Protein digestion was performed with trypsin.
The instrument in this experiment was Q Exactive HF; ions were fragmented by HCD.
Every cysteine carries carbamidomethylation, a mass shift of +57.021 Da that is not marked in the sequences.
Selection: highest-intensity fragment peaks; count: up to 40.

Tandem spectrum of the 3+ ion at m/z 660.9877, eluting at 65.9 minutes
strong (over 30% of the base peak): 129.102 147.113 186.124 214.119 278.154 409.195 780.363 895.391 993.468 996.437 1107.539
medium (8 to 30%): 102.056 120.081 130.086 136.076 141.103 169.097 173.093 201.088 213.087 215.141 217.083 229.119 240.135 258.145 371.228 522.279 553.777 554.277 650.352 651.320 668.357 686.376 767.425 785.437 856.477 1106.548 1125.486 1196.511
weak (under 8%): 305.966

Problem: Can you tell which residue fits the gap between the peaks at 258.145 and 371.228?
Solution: Gap 113.083: leucine or isoleucine (L/I), residue mass 113.084.

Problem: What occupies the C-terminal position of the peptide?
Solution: K = lysine.

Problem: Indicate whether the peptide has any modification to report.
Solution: Modifications to report: none.

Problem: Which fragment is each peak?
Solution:
- 147.11: y1
- 278.15: y2
- 409.20: y3
- 522.28: y4
- 651.32: y5
- 780.36: y6
- 895.39: y7
- 996.44: y8
- 1125.49: y9
- 1196.51: y10
- 258.15: b2
- 371.23: b3
- 686.38: b6
- 785.44: b7
- 856.48: b8
- 129.10: y1-H2O
- 130.09: y1-NH3
- 240.14: b2-H2O
- 668.36: b6-H2O
- 767.43: b7-H2O
- 102.06: a1
- 173.09: internal AE-CO
- 201.09: internal AE
- 217.08: internal ES
- 229.12: internal VE

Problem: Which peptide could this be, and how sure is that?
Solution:
  EKLVESVAETDEELMMK (very high, 99%)

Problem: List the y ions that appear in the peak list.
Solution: y1, y2, y3, y4, y5, y6, y7, y8, y9 and y10.

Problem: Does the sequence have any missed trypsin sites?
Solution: 1 in total, after K2.